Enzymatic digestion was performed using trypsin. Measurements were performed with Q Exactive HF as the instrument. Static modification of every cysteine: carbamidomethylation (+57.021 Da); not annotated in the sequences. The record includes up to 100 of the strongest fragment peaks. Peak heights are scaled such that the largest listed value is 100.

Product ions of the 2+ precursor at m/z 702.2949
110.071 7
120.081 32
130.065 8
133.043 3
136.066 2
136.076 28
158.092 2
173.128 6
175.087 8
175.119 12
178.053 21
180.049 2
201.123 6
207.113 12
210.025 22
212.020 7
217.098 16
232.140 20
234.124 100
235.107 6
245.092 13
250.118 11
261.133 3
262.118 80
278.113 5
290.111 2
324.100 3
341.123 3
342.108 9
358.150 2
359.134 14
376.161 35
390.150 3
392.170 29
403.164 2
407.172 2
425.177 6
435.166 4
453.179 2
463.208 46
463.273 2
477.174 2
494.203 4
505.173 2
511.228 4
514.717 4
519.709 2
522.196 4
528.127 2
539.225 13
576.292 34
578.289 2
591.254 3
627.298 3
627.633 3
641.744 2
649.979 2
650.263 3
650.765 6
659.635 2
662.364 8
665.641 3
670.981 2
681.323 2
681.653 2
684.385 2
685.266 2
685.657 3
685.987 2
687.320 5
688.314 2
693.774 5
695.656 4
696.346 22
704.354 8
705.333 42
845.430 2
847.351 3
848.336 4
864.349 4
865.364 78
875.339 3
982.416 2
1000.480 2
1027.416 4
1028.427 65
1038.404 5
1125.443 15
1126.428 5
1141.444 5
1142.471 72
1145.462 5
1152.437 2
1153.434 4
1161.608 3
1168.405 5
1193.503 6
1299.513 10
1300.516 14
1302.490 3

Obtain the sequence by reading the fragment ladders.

The precursor sits at m/z 702.2949 with charge 2+, so the neutral mass is 1402.575 Da.

y ions: C-terminus first, starting mass water plus a proton (19.018):
y1 175.119: +156.101 = R
y2 232.140: +57.021 = G
y3 392.170: +160.030 = C(+57.02)
y4 463.208: +71.038 = A
y5 576.292: +113.084 = L/I
y6 705.333: +129.041 = E
y7 865.364: +160.031 = C(+57.02)
y8 1028.427: +163.063 = Y
y9 1142.471: +114.044 = N
The whole peptide (MH+) lies 261.11 above the last y ion, matching a gap that could be F + N

b series, read from the N-terminus, starting from a proton (1.007):
b2 262.118: +261.111 = a gap that could be F + N
b3 376.161: +114.043 = N
b4 539.225: +163.064 = Y

Sequence with mass gaps: (261.111 Da)NYCELACGR. Read L as L or I.

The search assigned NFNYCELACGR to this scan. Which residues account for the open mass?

261.111 Da is NF, whose residues add up to 261.111.
Its calculated mass is 1402.576 Da, and the precursor gives 1402.575.

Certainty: confident, 99%
Identified fragments:
m/z 120.081: immonium F
m/z 133.043: immonium C(cam)
m/z 136.076: immonium Y
m/z 158.092: y1-17
m/z 175.119: y1
m/z 232.140: y2
m/z 234.124: a2
m/z 245.092: b2-17
m/z 250.118: int(NY-28)
m/z 262.118: b2
m/z 278.113: int(NY)
m/z 324.100: int(YC)
m/z 358.150: b3-18
m/z 359.134: b3-17
m/z 376.161: b3
m/z 392.170: y3
m/z 403.164: int(CEL)
m/z 463.208: y4
m/z 511.228: a4
m/z 514.717: y8(2+)
m/z 522.196: b4-17
m/z 539.225: b4
m/z 576.292: y5
m/z 687.320: y6-18
m/z 688.314: y6-17
m/z 705.333: y6
m/z 847.351: y7-18
m/z 848.336: y7-17
m/z 865.364: y7
m/z 1028.427: y8
m/z 1125.443: y9-17
m/z 1142.471: y9